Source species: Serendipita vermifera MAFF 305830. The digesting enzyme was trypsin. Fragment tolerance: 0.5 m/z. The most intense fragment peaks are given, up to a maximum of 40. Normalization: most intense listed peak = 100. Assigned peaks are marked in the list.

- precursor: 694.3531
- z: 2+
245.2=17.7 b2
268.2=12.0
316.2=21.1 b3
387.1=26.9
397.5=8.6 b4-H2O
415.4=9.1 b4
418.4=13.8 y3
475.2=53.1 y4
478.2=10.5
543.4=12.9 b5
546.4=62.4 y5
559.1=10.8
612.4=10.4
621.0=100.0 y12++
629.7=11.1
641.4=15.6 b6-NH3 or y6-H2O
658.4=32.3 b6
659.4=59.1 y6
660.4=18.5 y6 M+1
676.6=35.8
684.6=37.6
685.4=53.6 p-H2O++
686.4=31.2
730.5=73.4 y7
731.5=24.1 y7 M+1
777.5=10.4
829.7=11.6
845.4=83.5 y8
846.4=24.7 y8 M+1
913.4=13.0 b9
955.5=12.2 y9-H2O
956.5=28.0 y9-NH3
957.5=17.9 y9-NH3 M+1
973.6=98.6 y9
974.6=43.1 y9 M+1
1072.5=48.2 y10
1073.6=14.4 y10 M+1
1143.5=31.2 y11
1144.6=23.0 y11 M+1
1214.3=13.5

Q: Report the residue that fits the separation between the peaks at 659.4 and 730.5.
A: Observed difference: 71.1. Matching residue: alanine (A). Residue mass: 71.0.

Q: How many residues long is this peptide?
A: A total of 13 residues.

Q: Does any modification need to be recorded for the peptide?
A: No modification to report.

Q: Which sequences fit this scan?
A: FPAVQDALAGNER
ID confidence: 0.99

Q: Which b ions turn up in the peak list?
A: b2, b3, b4, b5, b6 and b9.